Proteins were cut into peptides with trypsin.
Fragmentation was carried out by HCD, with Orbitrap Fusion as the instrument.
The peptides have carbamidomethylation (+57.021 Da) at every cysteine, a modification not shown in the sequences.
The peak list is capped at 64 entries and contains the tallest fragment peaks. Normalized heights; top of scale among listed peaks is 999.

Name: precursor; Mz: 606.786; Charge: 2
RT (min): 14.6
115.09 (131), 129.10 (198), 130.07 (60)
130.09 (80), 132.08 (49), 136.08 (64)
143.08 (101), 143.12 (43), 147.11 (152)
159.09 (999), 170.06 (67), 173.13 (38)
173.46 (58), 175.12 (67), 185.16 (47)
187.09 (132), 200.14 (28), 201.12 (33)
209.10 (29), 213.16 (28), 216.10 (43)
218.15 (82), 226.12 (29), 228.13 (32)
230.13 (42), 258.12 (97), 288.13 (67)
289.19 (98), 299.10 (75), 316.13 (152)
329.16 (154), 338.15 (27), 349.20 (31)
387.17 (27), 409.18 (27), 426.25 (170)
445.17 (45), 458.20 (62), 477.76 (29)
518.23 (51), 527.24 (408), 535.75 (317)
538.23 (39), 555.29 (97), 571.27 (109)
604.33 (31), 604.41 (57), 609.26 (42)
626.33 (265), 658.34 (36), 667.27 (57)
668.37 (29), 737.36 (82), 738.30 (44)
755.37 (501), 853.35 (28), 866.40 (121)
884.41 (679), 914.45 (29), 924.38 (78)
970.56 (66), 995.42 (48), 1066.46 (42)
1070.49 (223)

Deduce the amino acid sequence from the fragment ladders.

The precursor, m/z 606.786 with charge state 2+, has neutral mass 1211.557 Da.

From the C-terminus, the y series, with water plus one proton (19.018) as its origin:
y1 147.11: +128.09 = K
y2 218.15: +71.04 = A
y3 289.19: +71.04 = A
y4 426.25: +137.06 = H
y5 555.29: +129.04 = E
y6 626.33: +71.04 = A
y7 755.37: +129.04 = E
y8 884.41: +129.04 = E
y9 1070.49: +186.08 = W
The whole peptide (MH+) lies 142.07 above the last y ion, matching a gap consistent with A + A

b series | from N-terminus | start H+ (1.007):
b2 143.08: +142.07 = a gap consistent with A + A
b3 329.16: +186.08 = W
b4 458.20: +129.04 = E
b 924.38: +466.18 = unidentified residues
b 995.42: +71.04 = A
b 1066.46: +71.04 = A
(MH+ - H2O) less the final b ion: 128.09 = K

Reading, N- to C-terminus: [142.07]WEEAEHAAK (unresolved stretches are given as masses).

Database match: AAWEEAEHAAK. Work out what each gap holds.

The gap of 142.07 is AA, calculated 142.074.
Whole peptide: calculated 1211.557 Da, measured 1211.557.

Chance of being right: 0.99
Interpreted peaks:
a2 115.09
y1-H2O 129.10
y1-NH3 130.09
b2 143.08
y1 147.11
W immonium 159.09
y2-H2O 200.14
y2-NH3 201.12
internal-HA 209.10
y2 218.15
internal-AW-CO 230.13
internal-AW 258.12
internal-WE-CO 288.13
y3 289.19
internal-WE 316.13
b3 329.16
internal-AEH 338.15
internal-AWE 387.17
internal-AEHA 409.18
y4 426.25
internal-WEE 445.17
b4 458.20
y9-NH3++ 527.24
y9++ 535.75
y5 555.29
y10++ 571.27
y6 626.33
y7-H2O 737.36
y7 755.37
y8-H2O 866.40
y8 884.41
b8 924.38
b9 995.42
b10 1066.46
y9 1070.49